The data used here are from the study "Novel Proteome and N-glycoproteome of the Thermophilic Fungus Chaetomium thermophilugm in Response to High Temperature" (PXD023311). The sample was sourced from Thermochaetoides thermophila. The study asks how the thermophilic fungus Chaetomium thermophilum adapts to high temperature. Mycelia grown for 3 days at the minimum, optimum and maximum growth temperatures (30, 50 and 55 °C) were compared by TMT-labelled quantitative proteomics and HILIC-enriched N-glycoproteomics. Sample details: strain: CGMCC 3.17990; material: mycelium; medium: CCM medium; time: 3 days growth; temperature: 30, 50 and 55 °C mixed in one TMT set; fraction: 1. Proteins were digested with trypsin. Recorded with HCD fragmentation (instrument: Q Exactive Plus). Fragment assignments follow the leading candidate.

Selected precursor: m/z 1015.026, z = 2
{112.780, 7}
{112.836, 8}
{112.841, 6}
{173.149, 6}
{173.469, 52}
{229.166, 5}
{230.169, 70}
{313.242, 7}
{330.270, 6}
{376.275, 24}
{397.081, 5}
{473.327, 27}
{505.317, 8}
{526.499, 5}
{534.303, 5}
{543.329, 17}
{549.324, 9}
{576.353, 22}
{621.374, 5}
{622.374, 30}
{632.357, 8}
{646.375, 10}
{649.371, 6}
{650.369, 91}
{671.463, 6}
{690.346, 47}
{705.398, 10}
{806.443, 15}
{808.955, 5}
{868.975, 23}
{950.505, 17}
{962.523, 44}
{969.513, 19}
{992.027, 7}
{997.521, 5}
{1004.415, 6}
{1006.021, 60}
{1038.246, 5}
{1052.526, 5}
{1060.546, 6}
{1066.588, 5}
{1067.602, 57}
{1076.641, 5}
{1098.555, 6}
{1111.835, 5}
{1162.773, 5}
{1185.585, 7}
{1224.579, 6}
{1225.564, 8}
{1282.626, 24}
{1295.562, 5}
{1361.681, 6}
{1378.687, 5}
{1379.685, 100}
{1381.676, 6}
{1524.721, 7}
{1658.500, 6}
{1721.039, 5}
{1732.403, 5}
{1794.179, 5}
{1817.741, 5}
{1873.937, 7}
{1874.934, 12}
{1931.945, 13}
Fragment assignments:
376.275 y1+
505.317 y2+
576.353 y3+
705.398 y4+
806.443 y5+
969.513 y6+
1098.555 y7+
1185.585 y8+
1282.626 y9+
1379.685 y10+
690.346 y10++
868.975 y11++
950.505 y12++
650.369 b3+
1060.546 b7+
1361.681 y10-H2O+
632.357 b3-H2O+
622.374 a3+
1006.021 p-H2O++
230.169 cleaved tag
Proposed sequence: EYK[TMT6plex]PPSEYTEAEK[TMT6plex], 99%
Modified residues: a TMT 6/10/11-plex tag on K3 and a TMT 6/10/11-plex tag on K13; Elemental formula: C86[13C]8H143N17[15N]2O30; Explained intensity: 57%; Bond coverage: 12 of 12; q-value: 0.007; Protein: Putative nicotinamide mononucleotide transmembrane transporter protein (CTHT_0050380, G0SD11); Organism: Chaetomium thermophilum; Precursor neutral mass: 2028.037 Da